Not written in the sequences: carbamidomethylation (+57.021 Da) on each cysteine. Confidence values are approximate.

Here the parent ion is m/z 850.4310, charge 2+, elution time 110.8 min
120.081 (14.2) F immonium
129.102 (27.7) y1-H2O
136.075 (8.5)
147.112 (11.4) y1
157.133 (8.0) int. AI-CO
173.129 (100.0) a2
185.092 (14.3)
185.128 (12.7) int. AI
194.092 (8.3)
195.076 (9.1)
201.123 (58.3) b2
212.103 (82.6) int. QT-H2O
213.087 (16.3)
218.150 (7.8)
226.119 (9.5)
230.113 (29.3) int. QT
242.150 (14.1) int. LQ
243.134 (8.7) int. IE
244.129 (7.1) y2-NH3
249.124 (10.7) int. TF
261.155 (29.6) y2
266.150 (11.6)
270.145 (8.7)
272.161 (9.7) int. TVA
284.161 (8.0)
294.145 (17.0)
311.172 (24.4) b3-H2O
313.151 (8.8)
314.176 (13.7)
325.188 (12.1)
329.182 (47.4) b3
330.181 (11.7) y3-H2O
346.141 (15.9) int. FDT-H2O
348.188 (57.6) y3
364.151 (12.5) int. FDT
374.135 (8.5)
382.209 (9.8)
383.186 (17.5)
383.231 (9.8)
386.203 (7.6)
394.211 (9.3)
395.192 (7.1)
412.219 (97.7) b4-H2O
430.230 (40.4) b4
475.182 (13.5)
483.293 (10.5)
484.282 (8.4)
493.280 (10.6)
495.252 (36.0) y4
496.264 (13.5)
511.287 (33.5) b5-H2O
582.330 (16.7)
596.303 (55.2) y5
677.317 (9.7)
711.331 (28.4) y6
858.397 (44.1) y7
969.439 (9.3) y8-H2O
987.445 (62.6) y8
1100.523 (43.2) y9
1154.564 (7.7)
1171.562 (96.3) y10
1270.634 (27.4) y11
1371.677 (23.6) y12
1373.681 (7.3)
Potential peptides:
1. SLQTVAIEFDTFSNK - 0.99
Error: +0.6 ppm | Bond coverage: 13 of 14

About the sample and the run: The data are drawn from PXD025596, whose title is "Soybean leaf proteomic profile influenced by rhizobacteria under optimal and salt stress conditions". This one is from Glycine max. Sample details: material: leaf; setting: growth chamber, vermiculite; time: 28 days after planting. Enzymatic digestion was performed using trypsin. Instrument used: Q Exactive HF.